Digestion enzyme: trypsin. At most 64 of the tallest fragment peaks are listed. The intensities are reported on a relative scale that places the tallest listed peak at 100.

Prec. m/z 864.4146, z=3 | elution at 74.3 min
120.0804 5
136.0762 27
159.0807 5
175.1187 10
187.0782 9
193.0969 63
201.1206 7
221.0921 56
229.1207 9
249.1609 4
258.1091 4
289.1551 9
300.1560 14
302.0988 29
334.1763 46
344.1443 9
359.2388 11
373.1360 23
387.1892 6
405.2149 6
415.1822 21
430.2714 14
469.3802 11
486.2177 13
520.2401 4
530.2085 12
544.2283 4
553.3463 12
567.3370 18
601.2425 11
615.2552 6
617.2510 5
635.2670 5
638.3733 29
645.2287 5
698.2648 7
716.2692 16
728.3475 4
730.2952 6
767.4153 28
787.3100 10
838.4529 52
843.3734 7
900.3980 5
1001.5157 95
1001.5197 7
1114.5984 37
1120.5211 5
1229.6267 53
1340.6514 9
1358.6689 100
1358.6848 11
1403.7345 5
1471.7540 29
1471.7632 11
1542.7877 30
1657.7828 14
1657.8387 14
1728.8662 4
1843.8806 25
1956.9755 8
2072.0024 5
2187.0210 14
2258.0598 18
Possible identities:
1. GYLADDIDADAIEDIYAEAHAAIR 0.99
Molecular formula: C113H171N29O41 | Share of listed intensity explained: 78% | Cleavages seen: 19 of 23 | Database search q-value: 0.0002 | Order not fixed by the main ion series: G1-Y2, A9-D10, H20-A21, A22-I23
Ions assigned: {"y1 +R": 175.12, "y3 +AI": 359.24, "y5 +HA": 567.34, "y6 +A": 638.37, "y7 +E": 767.42, "y8 +A": 838.45, "y9 +Y": 1001.52, "y10 +I": 1114.60, "y11 +D": 1229.63, "y12 +E": 1358.67, "y13 +I": 1471.75, "y14 +A": 1542.79, "y16 +AD": 1728.87, "y17 +D": 1843.88, "y18 +I": 1956.98, "y19 +D": 2072.00, "y20 +D": 2187.02, "y21 +A": 2258.06, "b2 +GY": 221.09, "b3 +L": 334.18, "b4 +A": 405.21, "b5 +D": 520.24, "b6 +D": 635.27, "y12-H2O": 1340.65, "y21-H2O²⁺": 1120.52, "b6-H2O": 617.25, "a2": 193.10, "internal ADA": 258.11, "internal LAD": 300.16, "internal ADD": 302.10, "internal DDI": 344.14, "internal DADA": 373.14, "internal LADD": 415.18, "imm Y": 136.08}